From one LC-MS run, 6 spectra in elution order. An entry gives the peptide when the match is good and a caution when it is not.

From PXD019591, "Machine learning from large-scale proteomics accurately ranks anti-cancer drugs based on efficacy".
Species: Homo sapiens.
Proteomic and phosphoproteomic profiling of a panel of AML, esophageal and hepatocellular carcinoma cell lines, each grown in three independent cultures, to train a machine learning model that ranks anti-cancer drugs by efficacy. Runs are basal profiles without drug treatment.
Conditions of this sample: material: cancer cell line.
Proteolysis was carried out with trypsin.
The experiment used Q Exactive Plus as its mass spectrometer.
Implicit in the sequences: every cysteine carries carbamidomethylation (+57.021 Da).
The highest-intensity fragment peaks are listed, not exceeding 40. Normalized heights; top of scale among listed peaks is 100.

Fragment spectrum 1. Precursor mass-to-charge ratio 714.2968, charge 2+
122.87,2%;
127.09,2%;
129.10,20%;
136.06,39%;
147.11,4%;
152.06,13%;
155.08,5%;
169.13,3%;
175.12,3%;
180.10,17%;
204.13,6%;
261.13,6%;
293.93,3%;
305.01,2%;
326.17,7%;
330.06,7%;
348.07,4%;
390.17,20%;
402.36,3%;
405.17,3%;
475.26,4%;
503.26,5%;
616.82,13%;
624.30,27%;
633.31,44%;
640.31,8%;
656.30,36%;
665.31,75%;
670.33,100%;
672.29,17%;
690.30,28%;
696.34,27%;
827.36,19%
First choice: LM[Oxidation]ELHGEGS[Phospho]SSGK
Probability: 35%
Other candidates: LM[Oxidation]ELHGEGSSS[Phospho]GK, probability 35%; LM[Oxidation]ELHGEGSS[Phospho]SGK, probability 30%
These differ only in where the modification sits.
Peak assignments for the leading candidate:
* 147.11 = y1
* 204.13 = y2
* 261.13 = b2
* 390.17 = b3
* 503.26 = b4
* 640.31 = b5
* 129.10 = y1-H2O
* 690.30 = y8-H3PO4
* 827.36 = y9-H3PO4
* 326.17 = b3-CH4SO
* 475.26 = a4
* 665.31 = prec-H3PO4 2+

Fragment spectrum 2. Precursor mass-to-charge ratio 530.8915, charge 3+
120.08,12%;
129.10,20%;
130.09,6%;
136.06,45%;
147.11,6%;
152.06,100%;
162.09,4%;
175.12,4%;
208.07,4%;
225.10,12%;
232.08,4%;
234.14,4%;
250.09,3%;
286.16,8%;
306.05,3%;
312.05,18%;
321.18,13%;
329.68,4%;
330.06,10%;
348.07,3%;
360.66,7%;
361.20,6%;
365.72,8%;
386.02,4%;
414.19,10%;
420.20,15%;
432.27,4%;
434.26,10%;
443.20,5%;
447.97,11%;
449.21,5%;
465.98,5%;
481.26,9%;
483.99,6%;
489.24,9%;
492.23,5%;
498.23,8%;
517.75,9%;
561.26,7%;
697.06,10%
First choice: FSHSGS[Phospho]YSSHISSK
Probability: 50%
Other candidates: FSHSGSYS[Phospho]SHISSK, probability 40%; FSHSGSYSS[Phospho]HISSK, probability 10%
These differ only in where the modification sits.
Peak assignments for the leading candidate:
* 147.11 = y1
* 234.14 = y2
* 321.18 = y3
* 434.26 = y4
* 286.16 = y5 2+
* 329.68 = y6 2+
* 129.10 = y1-H2O
* 130.09 = y1-NH3
* 489.24 = y9-H3PO4 2+
* 517.75 = y10-H3PO4 2+
* 561.26 = y11-H3PO4 2+
* 498.23 = prec-H3PO4 3+
* 120.08 = F immonium

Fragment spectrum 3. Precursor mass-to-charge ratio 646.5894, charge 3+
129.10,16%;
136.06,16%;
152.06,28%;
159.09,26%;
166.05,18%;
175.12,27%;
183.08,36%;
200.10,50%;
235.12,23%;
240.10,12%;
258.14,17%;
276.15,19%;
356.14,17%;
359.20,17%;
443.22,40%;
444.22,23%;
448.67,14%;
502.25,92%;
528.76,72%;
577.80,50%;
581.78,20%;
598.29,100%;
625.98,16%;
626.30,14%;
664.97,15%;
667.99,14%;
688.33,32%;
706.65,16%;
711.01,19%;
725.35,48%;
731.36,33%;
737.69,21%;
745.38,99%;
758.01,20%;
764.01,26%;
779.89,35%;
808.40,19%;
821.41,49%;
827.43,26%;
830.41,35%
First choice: GHTAS[Phospho]ESDEQQWPEEK
Probability: 40%
Other candidates: GHTASES[Phospho]DEQQWPEEK, probability 30%; GHT[Phospho]ASESDEQQWPEEK, probability 15%
These differ only in where the modification sits.
Peak assignments for the leading candidate:
* 276.15 = y2
* 502.25 = y4
* 688.33 = y5
* 258.14 = y2-H2O
* 448.67 = b9-H3PO4 2+
* 159.09 = W immonium

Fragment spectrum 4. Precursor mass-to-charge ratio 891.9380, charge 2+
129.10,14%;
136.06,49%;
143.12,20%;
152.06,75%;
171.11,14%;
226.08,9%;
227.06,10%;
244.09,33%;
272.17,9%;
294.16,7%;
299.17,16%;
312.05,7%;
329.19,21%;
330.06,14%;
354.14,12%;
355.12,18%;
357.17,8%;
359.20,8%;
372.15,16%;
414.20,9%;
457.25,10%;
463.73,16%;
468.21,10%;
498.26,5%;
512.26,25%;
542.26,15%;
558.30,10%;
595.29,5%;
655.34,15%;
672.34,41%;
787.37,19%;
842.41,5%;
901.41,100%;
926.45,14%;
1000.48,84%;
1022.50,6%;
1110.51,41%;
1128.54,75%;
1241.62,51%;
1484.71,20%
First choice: AVQDQLQVNDNTQGPR
Probability: 99%
Other candidates: n/a
Peak assignments:
* 272.17 = y2
* 329.19 = y3
* 457.25 = y4
* 558.30 = y5
* 672.34 = y6
* 787.37 = y7
* 901.41 = y8
* 1000.48 = y9
* 1128.54 = y10
* 1241.62 = y11
* 1484.71 = y13
* 171.11 = b2
* 299.17 = b3
* 414.20 = b4
* 542.26 = b5
* 655.34 = b6
* 1110.51 = y10-H2O
* 143.12 = a2
* 244.09 = internal-QD
* 357.17 = internal-DQL
* 372.15 = internal-QDQ

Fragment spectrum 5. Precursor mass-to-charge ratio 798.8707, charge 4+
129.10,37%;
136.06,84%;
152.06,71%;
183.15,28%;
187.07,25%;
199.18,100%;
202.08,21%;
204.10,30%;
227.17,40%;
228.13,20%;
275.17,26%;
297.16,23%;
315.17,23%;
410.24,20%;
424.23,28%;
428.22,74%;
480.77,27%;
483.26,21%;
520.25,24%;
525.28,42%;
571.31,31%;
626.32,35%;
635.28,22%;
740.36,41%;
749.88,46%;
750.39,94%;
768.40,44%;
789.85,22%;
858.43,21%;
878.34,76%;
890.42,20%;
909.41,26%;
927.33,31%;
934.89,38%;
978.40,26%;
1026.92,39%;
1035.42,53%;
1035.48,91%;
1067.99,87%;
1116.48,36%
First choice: RVGDPPQPLPEEPM[Oxidation]EVQGAERAS[Phospho]PEPQR
Probability: 90%
Other candidates: n/a
Peak assignments:
* 626.32 = y5
* 428.22 = b4
* 525.28 = b5
* 750.39 = b7
* 424.23 = b8 2+
* 480.77 = b9 2+
* 890.42 = y16-H3PO4 2+
* 1067.99 = y19-H3PO4 2+

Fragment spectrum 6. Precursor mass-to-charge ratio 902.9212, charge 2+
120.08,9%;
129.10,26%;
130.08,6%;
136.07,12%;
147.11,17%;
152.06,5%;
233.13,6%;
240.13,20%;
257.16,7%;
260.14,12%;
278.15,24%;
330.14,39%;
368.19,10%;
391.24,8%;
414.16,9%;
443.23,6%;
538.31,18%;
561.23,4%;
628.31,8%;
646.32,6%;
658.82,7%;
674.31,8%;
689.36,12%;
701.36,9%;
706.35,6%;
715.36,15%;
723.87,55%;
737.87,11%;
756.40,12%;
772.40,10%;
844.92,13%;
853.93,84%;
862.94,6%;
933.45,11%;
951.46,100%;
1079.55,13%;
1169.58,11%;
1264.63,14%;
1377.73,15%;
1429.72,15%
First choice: YPS[Phospho]LGQKPGGSDFLMK
Probability: 99%
Other candidates: n/a
Peak assignments:
* 147.11 = y1
* 278.15 = y2
* 391.24 = y3
* 538.31 = y4
* 951.46 = y9
* 1079.55 = y10
* 1264.63 = y12
* 1377.73 = y13
* 689.36 = y13 2+
* 129.10 = y1-H2O
* 130.08 = y1-NH3
* 933.45 = y9-H2O
* 723.87 = y14-H3PO4 2+
* 772.40 = y15-H3PO4 2+
* 330.14 = b3-H3PO4
* 443.23 = b4-H3PO4
* 628.31 = b6-H3PO4
* 756.40 = b7-H3PO4
* 658.82 = b13-H3PO4 2+
* 1429.72 = b14-H3PO4
* 715.36 = b14-H3PO4 2+
* 233.13 = a2
* 853.93 = prec-H3PO4 2+
* 257.16 = internal-QK
* 414.16 = internal-PGGSD
* 561.23 = internal-PGGSDF
* 120.08 = F immonium